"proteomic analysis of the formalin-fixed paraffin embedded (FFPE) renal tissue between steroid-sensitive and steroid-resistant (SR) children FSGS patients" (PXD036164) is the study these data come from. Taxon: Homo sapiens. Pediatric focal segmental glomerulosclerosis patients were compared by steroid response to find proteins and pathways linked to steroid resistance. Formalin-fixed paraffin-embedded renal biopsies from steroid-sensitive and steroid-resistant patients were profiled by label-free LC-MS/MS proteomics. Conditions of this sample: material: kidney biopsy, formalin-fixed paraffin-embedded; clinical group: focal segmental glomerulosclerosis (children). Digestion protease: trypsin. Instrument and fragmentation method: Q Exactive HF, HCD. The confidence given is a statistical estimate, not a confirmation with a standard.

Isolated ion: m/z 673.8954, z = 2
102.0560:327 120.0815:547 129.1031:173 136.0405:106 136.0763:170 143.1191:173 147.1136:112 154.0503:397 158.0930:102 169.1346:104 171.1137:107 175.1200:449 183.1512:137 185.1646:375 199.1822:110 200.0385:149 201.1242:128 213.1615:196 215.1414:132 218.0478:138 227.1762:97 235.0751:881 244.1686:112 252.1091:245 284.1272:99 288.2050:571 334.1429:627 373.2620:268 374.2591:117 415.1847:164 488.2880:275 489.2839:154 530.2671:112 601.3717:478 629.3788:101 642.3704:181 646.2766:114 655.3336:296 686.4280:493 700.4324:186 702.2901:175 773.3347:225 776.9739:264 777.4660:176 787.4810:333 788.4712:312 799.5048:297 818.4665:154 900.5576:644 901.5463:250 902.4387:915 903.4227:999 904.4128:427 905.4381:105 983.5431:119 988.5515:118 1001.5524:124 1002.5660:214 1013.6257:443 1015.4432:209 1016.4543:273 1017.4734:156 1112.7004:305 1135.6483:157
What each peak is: b(2) at 235.0751 | y(8) at 900.5576 | b(3) at 334.1429 | y(2) at 288.2050 | y(6) at 686.4280 | y(1) at 175.1200 | y(9) at 1013.6257 | y(10) at 1112.7004 | y(7) at 799.5048 | b(5)-H2O at 530.2671 | y(1)-NH3 at 158.0930
Peptide: SM[Oxidation]VLTLGLIDLR - confident, 99%
Modified residues: oxidation on M2; Formula: C59H107N15O18S; Intensity explained: 29%; Backbone bonds with an ion: 7 of 11; From protein: ATP synthase mitochondrial F1 complex assembly factor 2 (ATPAF2, Q8N5M1); Stretches of unproven order: S1-M2, G7-D10